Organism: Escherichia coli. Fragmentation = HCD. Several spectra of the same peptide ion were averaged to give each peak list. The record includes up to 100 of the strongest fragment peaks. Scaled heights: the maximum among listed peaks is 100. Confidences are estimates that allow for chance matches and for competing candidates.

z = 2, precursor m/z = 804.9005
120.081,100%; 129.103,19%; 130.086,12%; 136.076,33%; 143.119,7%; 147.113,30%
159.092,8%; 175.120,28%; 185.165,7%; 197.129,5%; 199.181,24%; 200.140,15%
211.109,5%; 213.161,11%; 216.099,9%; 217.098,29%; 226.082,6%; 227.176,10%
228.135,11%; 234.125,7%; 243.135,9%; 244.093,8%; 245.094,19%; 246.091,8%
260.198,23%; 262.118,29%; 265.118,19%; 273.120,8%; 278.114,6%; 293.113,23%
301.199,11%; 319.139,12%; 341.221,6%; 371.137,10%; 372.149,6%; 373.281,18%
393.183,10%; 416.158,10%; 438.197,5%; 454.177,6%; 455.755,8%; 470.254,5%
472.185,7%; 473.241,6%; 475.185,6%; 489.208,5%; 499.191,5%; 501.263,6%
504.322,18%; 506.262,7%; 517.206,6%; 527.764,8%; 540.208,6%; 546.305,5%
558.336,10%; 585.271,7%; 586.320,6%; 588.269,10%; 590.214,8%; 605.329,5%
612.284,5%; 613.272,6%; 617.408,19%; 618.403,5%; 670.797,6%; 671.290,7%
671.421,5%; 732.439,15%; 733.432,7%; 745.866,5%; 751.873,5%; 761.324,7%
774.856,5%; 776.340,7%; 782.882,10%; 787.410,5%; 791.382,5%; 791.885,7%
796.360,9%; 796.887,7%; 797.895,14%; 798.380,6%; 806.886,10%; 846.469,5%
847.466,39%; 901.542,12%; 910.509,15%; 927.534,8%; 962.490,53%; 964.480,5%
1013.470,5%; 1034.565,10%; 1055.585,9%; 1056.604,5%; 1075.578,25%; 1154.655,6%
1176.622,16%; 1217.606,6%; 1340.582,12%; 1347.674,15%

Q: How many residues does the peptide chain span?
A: The peptide is 14 residues long.

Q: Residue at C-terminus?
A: The residue is lysine (K).

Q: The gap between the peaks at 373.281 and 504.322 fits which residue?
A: The residue mass of methionine (M) is 131.040, which matches the gap of 131.041.

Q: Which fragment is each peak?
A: y1 147.113, y2 260.198, y3 373.281, y4 504.322, y5 617.408, y6 732.439, y7 847.466, y8 962.490, y9 1075.578, y10 1176.622, y12 1347.674, b2 262.118, b3 319.139, y1-H2O 129.103, y1-NH3 130.086, b2-NH3 245.094, b4-NH3 416.158, b5-NH3 517.206, a2 234.125, int. LI-CO 199.181, int. NT 216.099, int. LI 227.176, int. GNT 273.120, int. DIML 473.241, int. N(deam)DIM 475.185, immonium F 120.081, y5 M+1 618.403, y6 M+1 733.432

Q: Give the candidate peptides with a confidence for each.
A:
#1 FNGNTLDN(deam)DIMLIK: 0.99

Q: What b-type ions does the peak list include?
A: b2 and b3.

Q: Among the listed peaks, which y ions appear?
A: y1, y2, y3, y4, y5, y6, y7, y8, y9, y10 and y12.

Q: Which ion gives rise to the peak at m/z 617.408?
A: m/z: 617.408 | Ion: y5 | Description: the last 5 residues (IMLIK), charge 1+